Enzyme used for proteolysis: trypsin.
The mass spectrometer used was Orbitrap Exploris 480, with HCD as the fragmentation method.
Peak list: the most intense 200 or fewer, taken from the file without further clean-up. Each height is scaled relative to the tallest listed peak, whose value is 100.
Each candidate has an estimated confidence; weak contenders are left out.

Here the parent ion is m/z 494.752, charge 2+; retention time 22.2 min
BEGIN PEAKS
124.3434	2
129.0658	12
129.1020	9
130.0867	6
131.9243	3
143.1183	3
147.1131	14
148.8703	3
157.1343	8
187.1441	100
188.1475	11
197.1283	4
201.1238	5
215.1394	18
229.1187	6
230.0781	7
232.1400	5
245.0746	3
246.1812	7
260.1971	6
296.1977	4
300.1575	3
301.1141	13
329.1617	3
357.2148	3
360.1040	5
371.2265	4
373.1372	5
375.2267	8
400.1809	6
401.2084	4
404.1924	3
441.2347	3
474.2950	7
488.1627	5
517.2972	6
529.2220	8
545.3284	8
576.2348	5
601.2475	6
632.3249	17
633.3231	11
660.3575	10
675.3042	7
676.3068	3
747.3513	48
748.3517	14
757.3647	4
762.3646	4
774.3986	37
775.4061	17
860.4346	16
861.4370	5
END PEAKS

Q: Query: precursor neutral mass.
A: The calculation (m/z − 1.00728) × 2 returns 987.489 Da.

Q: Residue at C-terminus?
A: K, that is, lysine.

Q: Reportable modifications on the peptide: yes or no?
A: None to report.

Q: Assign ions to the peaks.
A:
y1 147.1131
y2 260.1971
y4 517.2972
y5 632.3249
y6 747.3513
y7 860.4346
b2 129.0658
b6 601.2475
y1-H2O 129.1020
y1-NH3 130.0867
y3-NH3 371.2265
internal ALD 300.1575
internal DDE 360.1040
internal DEQ 373.1372
internal DDEQ 488.1627
y5 13C 633.3231
y6 13C 748.3517
y7 13C 861.4370

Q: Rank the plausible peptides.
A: GALDDEQLK (0.99)
Likely co-fragmented peptide: TLNDAVEVK (2+), giving b2 215.1394, y2 246.1812, y3 375.2267, y4 474.2950, y5 545.3284, y6 660.3575, y7 774.3986